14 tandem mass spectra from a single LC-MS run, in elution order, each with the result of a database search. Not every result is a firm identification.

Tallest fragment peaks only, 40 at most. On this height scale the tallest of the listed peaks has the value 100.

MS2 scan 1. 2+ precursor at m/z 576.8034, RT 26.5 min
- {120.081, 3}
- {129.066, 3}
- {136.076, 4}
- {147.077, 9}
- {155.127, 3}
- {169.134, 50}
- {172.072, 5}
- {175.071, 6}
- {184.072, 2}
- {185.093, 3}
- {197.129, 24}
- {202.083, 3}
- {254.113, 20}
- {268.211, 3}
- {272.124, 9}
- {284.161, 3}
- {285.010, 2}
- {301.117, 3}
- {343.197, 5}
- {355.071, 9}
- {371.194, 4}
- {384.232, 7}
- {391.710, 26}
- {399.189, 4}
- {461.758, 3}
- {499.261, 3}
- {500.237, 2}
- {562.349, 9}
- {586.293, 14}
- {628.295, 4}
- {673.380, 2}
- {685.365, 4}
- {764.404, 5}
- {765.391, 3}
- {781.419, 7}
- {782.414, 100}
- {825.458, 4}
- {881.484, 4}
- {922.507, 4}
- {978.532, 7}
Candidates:
#1 SSPVPVSDTQK[Label:13C(6)15N(2)], probability 0.99
Labelled peaks:
147.08 → a2
155.13 → y1
169.13 → int. PV-CO
175.07 → b2
185.09 → int. SP
197.13 → int. PV
254.11 → b3-H2O
272.12 → b3
284.16 → int. SPV
343.20 → a4
371.19 → b4
384.23 → y3
391.71 → y7++
399.19 → int. PVSD
499.26 → y4
500.24 → int. PVSDT
586.29 → y5
628.30 → int. PVSDTQ
685.37 → y6
764.40 → y7-H2O
765.39 → y7-NH3
782.41 → y7
881.48 → y8
978.53 → y9

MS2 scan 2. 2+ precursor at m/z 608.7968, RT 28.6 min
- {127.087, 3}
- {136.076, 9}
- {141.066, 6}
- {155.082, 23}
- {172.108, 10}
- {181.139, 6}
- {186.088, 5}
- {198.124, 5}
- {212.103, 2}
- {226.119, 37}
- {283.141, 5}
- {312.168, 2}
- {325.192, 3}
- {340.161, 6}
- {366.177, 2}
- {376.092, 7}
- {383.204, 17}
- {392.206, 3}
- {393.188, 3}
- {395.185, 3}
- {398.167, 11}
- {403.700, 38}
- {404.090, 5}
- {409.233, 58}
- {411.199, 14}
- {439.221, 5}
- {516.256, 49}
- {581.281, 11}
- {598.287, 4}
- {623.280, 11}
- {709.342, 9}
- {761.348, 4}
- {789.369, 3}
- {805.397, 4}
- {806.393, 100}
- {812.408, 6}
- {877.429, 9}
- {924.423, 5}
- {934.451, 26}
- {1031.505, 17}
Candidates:
#1 GGAPGAPQGDPMR[Label:13C(6)], probability 0.99
Labelled peaks:
127.09 → int. PG-CO
155.08 → int. PG
181.14 → y1
186.09 → b3
198.12 → int. PQ-CO
226.12 → int. PQ
283.14 → b4
312.17 → a5
340.16 → b5
383.20 → a6
392.21 → y3-NH3
393.19 → b6-H2O
395.19 → y7-NH3++
398.17 → int. PQGD
403.70 → y7++
409.23 → y3
411.20 → b6
439.22 → y8++
516.26 → y10++
581.28 → y5
709.34 → y6
789.37 → y7-NH3
806.39 → y7
877.43 → y8
934.45 → y9
1031.51 → y10

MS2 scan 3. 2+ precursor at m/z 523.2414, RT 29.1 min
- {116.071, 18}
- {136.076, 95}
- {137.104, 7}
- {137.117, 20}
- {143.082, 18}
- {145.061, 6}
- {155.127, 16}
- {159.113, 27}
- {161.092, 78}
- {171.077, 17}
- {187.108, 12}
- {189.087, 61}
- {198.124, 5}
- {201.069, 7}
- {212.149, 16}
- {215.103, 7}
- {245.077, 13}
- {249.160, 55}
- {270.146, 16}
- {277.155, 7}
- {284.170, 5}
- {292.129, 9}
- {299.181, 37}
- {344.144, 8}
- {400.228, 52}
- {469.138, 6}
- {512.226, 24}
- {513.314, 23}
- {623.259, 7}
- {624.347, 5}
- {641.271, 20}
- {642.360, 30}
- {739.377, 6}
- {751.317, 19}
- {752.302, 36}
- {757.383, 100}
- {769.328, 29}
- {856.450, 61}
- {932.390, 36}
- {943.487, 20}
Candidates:
#1 LYQEC[+125.0477]EK[+8.0142], probability 0.90
Labelled peaks:
136.08 → Imm-Y
137.12 → y1-H2O
155.13 → y1
249.16 → a2
277.16 → b2
284.17 → y2
512.23 → y3
623.26 → y4-H2O
641.27 → y4
751.32 → y5-H2O
752.30 → y5-NH3
769.33 → y5
932.39 → y6

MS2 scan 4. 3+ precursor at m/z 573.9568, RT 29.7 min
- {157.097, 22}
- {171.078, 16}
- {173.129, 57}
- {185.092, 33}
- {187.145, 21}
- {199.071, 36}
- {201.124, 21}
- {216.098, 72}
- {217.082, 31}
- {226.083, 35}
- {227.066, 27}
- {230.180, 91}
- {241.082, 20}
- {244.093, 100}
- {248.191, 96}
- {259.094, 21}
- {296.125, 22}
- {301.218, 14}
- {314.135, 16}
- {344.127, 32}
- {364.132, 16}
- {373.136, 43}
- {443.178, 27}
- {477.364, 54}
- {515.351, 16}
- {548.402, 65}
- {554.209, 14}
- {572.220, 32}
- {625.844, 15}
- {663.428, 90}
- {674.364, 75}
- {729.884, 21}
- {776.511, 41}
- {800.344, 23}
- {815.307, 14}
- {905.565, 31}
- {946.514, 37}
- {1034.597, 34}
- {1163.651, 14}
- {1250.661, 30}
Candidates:
#1 NEEPSEEEIDAPK[Label:2H(4)]PK[Label:2H(4)], probability 0.99
Labelled peaks:
157.10 → int. PS-CO
185.09 → int. PS
199.07 → int. SE-H2O
216.10 → a2
217.08 → int. SE
226.08 → b2-H2O
227.07 → b2-NH3
230.18 → y2-H2O
241.08 → int. EE-H2O
244.09 → b2
248.19 → y2
259.09 → int. EE
296.13 → int. EPS-H2O
301.22 → int. APK[Label:2H(4)]
314.14 → int. EPS
373.14 → b3
443.18 → int. EEPS
477.36 → y4
548.40 → y5
572.22 → int. PSEEE
625.84 → y11++
663.43 → y6
674.36 → y12++
729.88 → y13-H2O++
776.51 → y7
815.31 → b7
1034.60 → y9
1163.65 → y10
1250.66 → y11

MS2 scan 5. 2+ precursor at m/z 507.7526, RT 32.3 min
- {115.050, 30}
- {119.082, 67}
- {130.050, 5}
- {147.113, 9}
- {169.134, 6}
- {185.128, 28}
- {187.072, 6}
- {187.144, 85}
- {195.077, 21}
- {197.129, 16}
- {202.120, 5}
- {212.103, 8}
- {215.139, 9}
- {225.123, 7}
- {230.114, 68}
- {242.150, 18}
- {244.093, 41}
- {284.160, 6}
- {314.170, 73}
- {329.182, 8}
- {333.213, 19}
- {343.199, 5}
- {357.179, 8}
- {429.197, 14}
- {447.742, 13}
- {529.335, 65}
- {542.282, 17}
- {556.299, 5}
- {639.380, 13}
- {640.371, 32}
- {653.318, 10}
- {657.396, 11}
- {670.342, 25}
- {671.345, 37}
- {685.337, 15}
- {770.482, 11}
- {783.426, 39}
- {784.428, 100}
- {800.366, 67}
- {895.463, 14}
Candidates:
#1 TIDEELER[Label:13C(6)15N(4)], probability 0.99
Labelled peaks:
185.13 → y1
187.14 → a2
197.13 → b2-H2O
215.14 → b2
314.17 → y2
556.30 → y4
685.34 → y5
800.37 → y6

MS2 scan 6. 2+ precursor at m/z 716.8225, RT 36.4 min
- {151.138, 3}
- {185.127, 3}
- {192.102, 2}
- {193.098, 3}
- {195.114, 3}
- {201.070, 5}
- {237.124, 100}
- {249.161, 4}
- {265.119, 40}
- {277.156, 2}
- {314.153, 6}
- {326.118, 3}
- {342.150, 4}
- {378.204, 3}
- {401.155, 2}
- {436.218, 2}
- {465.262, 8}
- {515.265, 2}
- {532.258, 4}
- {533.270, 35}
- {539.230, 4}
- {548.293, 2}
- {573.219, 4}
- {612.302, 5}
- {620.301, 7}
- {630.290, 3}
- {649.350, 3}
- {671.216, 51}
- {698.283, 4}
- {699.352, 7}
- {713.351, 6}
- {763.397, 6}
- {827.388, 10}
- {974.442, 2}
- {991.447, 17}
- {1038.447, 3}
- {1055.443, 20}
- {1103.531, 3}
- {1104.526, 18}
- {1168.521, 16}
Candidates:
#1 TYLC[+125.0477]NTM[+15.9949]GQEK[+4.0251], probability 0.90
Labelled peaks:
151.14 → y1
237.12 → a2
249.16 → int. YL-CO
265.12 → b2
277.16 → int. YL
314.15 → int. LC[+125.0477]-CO
342.15 → int. LC[+125.0477]
378.20 → b3
465.26 → y4
612.30 → y5
649.35 → y6-CH4SO
713.35 → y6
827.39 → y7
991.45 → y8-CH4SO
1055.44 → y8
1104.53 → y9-CH4SO
1168.52 → y9

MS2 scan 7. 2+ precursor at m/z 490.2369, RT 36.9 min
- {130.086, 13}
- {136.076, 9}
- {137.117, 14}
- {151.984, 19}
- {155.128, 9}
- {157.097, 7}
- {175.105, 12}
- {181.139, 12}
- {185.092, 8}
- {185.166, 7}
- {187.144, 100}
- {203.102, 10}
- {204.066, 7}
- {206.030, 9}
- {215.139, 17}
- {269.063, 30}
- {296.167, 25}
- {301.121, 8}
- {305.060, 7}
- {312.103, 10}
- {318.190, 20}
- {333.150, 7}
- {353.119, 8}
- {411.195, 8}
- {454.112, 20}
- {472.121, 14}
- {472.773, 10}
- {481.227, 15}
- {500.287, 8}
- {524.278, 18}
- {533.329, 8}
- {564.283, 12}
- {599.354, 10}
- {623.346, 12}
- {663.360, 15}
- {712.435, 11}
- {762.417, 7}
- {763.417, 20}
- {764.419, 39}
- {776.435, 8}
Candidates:
#1 QC[+125.0477]VIDDR[+6.0201], probability 0.85
Labelled peaks:
181.14 → y1
296.17 → y2
411.20 → y3
481.23 → parent-H2O++
524.28 → y4
623.35 → y5

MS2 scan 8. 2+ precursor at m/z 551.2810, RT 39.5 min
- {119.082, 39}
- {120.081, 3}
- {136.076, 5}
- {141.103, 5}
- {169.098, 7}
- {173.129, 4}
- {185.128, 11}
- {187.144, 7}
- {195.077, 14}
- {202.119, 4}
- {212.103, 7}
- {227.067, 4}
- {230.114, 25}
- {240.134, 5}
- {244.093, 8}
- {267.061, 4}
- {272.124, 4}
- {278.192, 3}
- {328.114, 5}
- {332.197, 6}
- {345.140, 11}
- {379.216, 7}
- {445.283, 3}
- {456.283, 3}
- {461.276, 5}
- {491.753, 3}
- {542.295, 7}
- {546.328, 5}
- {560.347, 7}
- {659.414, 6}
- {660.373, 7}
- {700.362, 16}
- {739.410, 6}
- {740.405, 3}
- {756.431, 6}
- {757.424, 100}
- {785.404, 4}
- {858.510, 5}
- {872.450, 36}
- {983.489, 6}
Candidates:
#1 TQDPNTIFR[Label:13C(6)15N(4)], probability 0.99
Labelled peaks:
120.08 → Imm-F
185.13 → y1
202.12 → a2
212.10 → b2-H2O
230.11 → b2
244.09 → int. QD
328.11 → b3-NH3
332.20 → y2
345.14 → b3
379.22 → y6++
445.28 → y3
491.75 → y8-H2O++
546.33 → y4
660.37 → y5
739.41 → y6-H2O
740.41 → y6-NH3
757.42 → y6
872.45 → y7
983.49 → y8-NH3

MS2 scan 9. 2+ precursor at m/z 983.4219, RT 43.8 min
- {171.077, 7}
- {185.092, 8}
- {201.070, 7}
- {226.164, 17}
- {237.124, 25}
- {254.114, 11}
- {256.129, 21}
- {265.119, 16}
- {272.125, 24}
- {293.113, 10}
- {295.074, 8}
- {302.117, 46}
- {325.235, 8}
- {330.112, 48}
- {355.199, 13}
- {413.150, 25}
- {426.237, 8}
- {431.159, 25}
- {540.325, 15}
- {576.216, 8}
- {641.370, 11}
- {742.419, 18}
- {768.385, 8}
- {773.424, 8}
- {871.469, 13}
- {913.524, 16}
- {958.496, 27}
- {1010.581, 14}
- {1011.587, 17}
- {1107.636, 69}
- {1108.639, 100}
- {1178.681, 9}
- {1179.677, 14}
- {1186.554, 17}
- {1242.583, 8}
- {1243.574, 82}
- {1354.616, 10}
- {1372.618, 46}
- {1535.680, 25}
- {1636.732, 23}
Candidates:
#1 TC[+125.0477]TYEGC[+125.0477]SETTSQVAK[+8.0142], probability 0.90
Labelled peaks:
226.16 → y2
237.12 → int. TY-CO
265.12 → int. TY
293.11 → int. YE
302.12 → a2
325.24 → y3
330.11 → b2
413.15 → b3-H2O
431.16 → b3
540.33 → y5
576.22 → b4-H2O
641.37 → y6
742.42 → y7
871.47 → y8
958.50 → y9
1186.55 → y10
1243.57 → y11
1354.62 → y12-H2O
1372.62 → y12
1535.68 → y13
1636.73 → y14

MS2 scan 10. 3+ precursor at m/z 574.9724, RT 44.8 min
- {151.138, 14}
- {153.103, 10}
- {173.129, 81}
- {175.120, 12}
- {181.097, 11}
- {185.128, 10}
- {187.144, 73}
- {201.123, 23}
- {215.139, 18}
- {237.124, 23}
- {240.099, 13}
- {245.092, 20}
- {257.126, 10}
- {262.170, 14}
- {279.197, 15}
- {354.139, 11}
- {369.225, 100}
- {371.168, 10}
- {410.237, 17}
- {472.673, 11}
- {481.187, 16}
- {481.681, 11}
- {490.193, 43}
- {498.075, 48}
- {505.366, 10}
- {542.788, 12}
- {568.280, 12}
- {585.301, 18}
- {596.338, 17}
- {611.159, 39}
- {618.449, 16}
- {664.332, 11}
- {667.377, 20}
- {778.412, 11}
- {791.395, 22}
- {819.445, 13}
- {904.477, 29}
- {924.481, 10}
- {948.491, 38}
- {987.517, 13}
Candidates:
#1 TIQQNITEQASVMQK[Label:2H(4)], probability 0.99
Labelled peaks:
151.14 → y1
187.14 → a2
215.14 → b2
262.17 → y2-NH3
279.20 → y2
371.17 → int. QQN
410.24 → y3
585.30 → b5
596.34 → y5
667.38 → y6
778.41 → y7-NH3
924.48 → y8

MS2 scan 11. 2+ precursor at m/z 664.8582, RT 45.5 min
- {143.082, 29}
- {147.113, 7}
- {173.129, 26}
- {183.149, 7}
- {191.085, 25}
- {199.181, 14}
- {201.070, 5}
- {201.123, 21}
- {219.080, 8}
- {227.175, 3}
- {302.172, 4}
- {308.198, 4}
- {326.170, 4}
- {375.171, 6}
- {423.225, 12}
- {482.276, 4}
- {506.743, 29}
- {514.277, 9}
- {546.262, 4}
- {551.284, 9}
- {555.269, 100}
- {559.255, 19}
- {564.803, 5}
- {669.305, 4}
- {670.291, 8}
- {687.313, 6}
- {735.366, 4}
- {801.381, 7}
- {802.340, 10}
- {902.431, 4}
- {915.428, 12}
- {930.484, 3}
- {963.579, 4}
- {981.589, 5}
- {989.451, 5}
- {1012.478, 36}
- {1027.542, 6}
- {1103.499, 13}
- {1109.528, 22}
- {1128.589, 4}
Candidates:
#1 TVTPAM[Oxidation]VEGIYK[Label:2H(4)], probability 0.50
Labelled peaks:
173.13 → a2
201.12 → b2
302.17 → b3
482.28 → y9-CH4SO++
514.28 → y9++
564.80 → y10++
902.43 → b9
930.48 → y8
1027.54 → y9
1128.59 → y10

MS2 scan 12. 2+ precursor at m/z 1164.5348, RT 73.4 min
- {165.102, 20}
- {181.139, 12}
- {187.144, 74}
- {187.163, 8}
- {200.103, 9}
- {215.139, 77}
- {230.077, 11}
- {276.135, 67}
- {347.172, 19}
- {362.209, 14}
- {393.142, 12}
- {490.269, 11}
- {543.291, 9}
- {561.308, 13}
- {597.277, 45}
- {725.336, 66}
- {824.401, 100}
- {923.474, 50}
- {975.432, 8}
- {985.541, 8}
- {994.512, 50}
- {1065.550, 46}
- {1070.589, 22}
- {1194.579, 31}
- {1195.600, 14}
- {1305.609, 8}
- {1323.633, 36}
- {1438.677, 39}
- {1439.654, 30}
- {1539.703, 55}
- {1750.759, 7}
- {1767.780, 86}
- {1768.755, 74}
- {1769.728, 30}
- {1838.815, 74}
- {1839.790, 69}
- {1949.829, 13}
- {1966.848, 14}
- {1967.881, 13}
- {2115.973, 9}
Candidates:
#1 TLFQAC[+125.0477]TDEEAAVVQSC[+125.0477]TR[+6.0201], probability 0.90
Labelled peaks:
181.14 → y1
187.14 → a2
200.10 → int. QA
215.14 → b2
276.14 → int. FQ
347.17 → int. FQA
362.21 → b3
490.27 → b4
543.29 → b5-H2O
561.31 → b5
597.28 → y4
725.34 → y5
824.40 → y6
923.47 → y7
975.43 → y16-NH3++
994.51 → y8
1065.55 → y9
1194.58 → y10
1305.61 → y11-H2O
1323.63 → y11
1438.68 → y12
1539.70 → y13
1750.76 → y14-NH3
1767.78 → y14
1838.82 → y15
1949.83 → y16-NH3
1966.85 → y16

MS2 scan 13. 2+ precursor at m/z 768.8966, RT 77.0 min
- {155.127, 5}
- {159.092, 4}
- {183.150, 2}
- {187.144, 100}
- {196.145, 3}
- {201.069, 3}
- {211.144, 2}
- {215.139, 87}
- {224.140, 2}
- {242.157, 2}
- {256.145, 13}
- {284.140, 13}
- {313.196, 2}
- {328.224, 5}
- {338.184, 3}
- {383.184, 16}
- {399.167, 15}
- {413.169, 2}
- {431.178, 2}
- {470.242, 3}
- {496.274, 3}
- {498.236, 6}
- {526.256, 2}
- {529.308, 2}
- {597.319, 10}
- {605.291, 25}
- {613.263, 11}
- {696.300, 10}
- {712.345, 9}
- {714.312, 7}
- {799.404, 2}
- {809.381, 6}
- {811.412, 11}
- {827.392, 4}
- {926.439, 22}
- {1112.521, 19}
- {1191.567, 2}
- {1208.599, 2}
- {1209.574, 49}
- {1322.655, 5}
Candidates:
#1 TIIPWDVDTIC[+125.0477]K[+8.0142], probability 0.90
Labelled peaks:
155.13 → y1
159.09 → Imm-W
183.15 → int. IP-CO
187.14 → a2
211.14 → int. IP
215.14 → b2
256.15 → int. PW-CO
284.14 → int. PW
328.22 → b3
383.18 → y2
399.17 → int. PWD
431.18 → int. DVDT
496.27 → y3
498.24 → int. PWDV
597.32 → y4
605.29 → y9++
613.26 → int. PWDVD
712.35 → y5
714.31 → int. PWDVDT
811.41 → y6
926.44 → y7
1112.52 → y8
1191.57 → y9-H2O
1209.57 → y9
1322.66 → y10

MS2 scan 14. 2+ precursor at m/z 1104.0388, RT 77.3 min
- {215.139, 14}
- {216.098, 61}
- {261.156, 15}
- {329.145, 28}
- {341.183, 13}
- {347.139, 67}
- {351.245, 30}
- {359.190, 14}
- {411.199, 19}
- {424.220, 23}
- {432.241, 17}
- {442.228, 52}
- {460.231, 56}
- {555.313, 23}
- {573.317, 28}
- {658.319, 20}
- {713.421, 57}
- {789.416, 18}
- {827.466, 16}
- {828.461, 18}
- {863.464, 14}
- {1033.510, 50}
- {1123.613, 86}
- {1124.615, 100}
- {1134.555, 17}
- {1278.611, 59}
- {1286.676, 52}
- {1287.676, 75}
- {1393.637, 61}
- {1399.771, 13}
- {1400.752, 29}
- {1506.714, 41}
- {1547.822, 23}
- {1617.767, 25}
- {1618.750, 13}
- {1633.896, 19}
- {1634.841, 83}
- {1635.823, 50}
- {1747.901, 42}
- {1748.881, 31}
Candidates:
#1 TNMLLQLDGSTPIC[+125.0477]EDIGR[+6.0201], probability 0.90
Labelled peaks:
216.10 → b2
347.14 → b3
351.25 → y3
1033.51 → y8
1134.56 → y9
1278.61 → y11
1393.64 → y12
1506.71 → y13
1617.77 → y14-NH3

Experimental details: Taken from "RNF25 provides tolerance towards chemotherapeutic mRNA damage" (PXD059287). Sample source (organism): Homo sapiens. Protein digestion was performed with trypsin. Acquisition: HCD on Q Exactive Plus.